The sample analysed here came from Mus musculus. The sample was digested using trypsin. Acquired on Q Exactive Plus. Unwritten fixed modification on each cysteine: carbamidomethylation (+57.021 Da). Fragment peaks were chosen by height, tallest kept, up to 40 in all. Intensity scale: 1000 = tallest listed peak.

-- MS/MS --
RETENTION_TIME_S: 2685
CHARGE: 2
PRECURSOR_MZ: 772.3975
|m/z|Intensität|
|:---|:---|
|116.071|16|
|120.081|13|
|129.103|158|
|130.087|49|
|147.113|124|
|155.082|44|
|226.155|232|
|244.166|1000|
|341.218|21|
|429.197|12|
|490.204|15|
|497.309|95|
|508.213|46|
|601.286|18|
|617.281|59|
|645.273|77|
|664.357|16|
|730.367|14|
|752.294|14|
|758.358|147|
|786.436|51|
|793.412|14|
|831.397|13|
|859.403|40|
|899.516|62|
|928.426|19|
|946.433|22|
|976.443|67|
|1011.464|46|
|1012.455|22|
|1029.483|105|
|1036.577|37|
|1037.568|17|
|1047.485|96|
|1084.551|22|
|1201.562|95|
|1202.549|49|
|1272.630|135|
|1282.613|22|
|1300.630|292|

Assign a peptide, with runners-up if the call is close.
SEGPHHITSTPGVPK (99%)

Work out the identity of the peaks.
244.166 is y2 | 1300.630 is b13 | 226.155 is y2-H2O | 129.103 is y1-H2O | 758.358 is b7 | 1272.630 is a13 | 147.113 is y1 | 1029.483 is b10-H2O | 1047.485 is b10 | 497.309 is y5 | 1201.562 is b12 | 645.273 is b6 | 899.516 is y9 | 617.281 is a6 | 786.436 is y8 | 130.087 is y1-NH3 | 508.213 is b5 | 155.082 is internal GP | 859.403 is b8 | 1036.577 is y10 | 1282.613 is b13-H2O | 946.433 is b9 | 928.426 is b9-H2O | 601.286 is b12^2 | 664.357 is y13^2 | 490.204 is b5-H2O | 730.367 is a7 | 429.197 is internal GPHH

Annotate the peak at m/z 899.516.
Ion: y9. m/z: 899.516. Corresponds to the last 9 residues (ITSTPGVPK), charge 1+.

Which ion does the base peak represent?
For m/z 244.166, the assignment is y2: the last 2 residues (PK), charge 1+.